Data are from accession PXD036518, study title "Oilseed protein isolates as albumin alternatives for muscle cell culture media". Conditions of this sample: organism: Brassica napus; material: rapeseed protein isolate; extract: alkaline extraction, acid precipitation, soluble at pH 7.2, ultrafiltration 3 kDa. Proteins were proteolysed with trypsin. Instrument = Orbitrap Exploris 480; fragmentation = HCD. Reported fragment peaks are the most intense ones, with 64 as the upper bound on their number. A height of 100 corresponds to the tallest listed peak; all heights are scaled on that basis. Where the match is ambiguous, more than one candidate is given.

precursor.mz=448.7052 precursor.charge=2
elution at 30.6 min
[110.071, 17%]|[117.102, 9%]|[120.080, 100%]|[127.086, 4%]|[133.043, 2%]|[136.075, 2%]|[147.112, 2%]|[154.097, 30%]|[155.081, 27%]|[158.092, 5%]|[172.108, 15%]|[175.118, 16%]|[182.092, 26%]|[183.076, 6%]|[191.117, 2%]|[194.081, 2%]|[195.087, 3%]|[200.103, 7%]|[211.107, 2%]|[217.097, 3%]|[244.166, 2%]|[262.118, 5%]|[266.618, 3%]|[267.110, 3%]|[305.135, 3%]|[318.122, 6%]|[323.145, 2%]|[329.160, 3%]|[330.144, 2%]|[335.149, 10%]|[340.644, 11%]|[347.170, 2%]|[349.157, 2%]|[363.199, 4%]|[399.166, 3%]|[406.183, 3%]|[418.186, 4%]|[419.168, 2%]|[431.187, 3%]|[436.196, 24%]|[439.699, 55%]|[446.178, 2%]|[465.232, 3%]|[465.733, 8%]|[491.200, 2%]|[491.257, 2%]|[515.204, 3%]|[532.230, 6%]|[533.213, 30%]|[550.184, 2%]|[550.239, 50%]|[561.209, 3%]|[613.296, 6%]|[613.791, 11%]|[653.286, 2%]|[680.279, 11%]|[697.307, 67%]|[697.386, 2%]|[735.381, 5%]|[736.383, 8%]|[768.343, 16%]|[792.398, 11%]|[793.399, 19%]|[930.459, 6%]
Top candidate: QAFNTC(+57.02)R (confidence 0.99)
Chemical formula: C36H57N13O12S; Bonds covered: 6 of 6
Labelled peaks: 120.080 [imm. F]; 133.043 [imm. C(cam)]; 158.092 [y1-NH3]; 172.108 [a2]; 175.118 [y1]; 182.092 [b2-H2O]; 183.076 [b2-NH3]; 200.103 [b2]; 262.118 [internal FN]; 266.618 [y4-H2O²⁺]; 267.110 [y4-NH3²⁺]; 318.122 [y2-NH3]; 329.160 [b3-H2O]; 330.144 [b3-NH3]; 335.149 [y2]; 340.644 [y5-NH3²⁺]; 347.170 [b3]; 349.157 [y5²⁺]; 418.186 [y3-H2O]; 419.168 [y3-NH3]; 436.196 [y3]; 439.699 [precursor-H2O²⁺]; 532.230 [y4-H2O]; 533.213 [y4-NH3]; 550.239 [y4]; 680.279 [y5-NH3]; 697.307 [y5]; 768.343 [y6]
Probable co-eluting peptide: VQGQHGPFQSTR [z=3] - 363.199 [y3]; 491.257 [y4]; 735.381 [y6]; 792.398 [y7]